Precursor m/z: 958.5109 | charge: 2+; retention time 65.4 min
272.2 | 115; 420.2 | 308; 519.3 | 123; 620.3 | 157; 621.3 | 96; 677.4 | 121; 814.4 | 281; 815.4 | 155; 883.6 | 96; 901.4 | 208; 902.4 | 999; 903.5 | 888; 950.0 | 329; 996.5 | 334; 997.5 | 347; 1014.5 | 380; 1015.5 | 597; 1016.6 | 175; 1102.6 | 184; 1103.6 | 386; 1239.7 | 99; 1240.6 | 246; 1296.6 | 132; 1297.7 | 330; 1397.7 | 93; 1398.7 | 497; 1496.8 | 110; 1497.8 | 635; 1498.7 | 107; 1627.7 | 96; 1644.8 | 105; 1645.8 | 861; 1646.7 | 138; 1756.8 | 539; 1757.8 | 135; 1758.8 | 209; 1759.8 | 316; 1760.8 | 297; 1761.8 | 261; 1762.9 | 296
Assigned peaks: 272.2 -> y2 +PR | 902.4 -> y8 | 1015.5 -> y9 +I | 1102.6 -> y10 +S | 1239.7 -> y11 +H | 1296.6 -> y12 +G | 1397.7 -> y13 +T | 1496.8 -> y14 +V | 420.2 -> b1 +[TMTpro]-D | 519.3 -> b2 +V | 620.3 -> b3 +T | 677.4 -> b4 +G | 814.4 -> b5 +H | 901.4 -> b6 +S | 1014.5 -> b7 +I | 1297.7 -> b10 +PVS | 1644.8 -> b13 +FAE | 996.5 -> b7-H2O | 1497.8 -> b12-H2O | 1627.7 -> b13-NH3 | 950.0 -> parent-H2O++ | 815.4 -> b5 13C | 1016.6 -> y9 13C | 1498.7 -> b12-H2O 13C
Match: [TMTpro]-DVTGHSIPVSFAEPR
Match probability: 0.99
Monoisotopic mass: 1915.0124 Da; Precursor mass error: -2.7 ppm; Matched intensity: 52%; Bond coverage: 9 of 14; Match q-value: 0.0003; Protein match: UDP-glucose 4-epimerase (KY5_0697c, A0A291Q2J6); Protein positions: 263-277; Taxon: Streptomyces formicae; Observed mass: 1915.007 Da; Stretches of unproven order: P8-S10, F11-E13, P14-R15

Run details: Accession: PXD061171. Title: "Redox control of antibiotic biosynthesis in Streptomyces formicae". Sample origin: Streptomyces formicae. The digest was prepared with trypsin. How were the spectra acquired? On Orbitrap Eclipse, using CID. Fragment masses are of low resolution, good to about 0.5 m/z.